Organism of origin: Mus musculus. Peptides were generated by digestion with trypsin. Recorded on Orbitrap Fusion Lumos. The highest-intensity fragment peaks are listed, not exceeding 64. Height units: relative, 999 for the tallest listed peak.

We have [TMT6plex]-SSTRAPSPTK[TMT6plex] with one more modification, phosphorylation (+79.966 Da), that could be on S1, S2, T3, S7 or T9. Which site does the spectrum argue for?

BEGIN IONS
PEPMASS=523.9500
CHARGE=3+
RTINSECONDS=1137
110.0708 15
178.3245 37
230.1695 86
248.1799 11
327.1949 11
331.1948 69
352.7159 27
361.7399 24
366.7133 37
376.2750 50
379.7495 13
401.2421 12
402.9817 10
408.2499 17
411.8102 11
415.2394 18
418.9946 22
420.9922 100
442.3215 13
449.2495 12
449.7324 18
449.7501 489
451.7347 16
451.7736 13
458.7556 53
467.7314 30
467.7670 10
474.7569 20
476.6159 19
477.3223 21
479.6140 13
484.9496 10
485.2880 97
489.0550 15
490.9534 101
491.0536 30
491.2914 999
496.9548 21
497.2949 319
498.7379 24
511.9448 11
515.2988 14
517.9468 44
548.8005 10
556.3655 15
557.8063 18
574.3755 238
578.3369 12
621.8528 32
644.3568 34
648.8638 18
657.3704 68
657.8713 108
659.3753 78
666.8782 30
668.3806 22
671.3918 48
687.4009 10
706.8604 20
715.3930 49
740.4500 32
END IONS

Placement on S7 fits y2 at 477.3223, b7^2 at 498.7379 and y3 at 574.3755; placement on T9 does not. S7 fits b4^2 at 331.1948, b5^2 at 366.7133 and b6^2 at 415.2394; the alternative, T3, fails to. The site that agrees with b4^2 at 331.1948, b5^2 at 366.7133 and b6^2 at 415.2394 is S7 and not S2. The site is S7, that is, [TMT6plex]-SSTRAPS[Phospho]PTK[TMT6plex].

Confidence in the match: 99%
Peaks accounted for: 376.2750 -> y1 +K[TMT6plex]; 477.3223 -> y2 +T; 574.3755 -> y3 +P; 331.1948 -> b4^2; 366.7133 -> b5^2 +A; 415.2394 -> b6^2 +P; 498.7379 -> b7^2 +S[Phospho]; 556.3655 -> y3-H2O; 740.4500 -> y5-H3PO4; 578.3369 -> y9-H3PO4^2; 644.3568 -> b4-NH3; 715.3930 -> b5-NH3; 449.7501 -> b7-H3PO4^2; 548.8005 -> b9-H3PO4^2; 491.2914 -> prec-H3PO4^3; 517.9468 -> prec-H2O^3; 230.1695 -> tag ion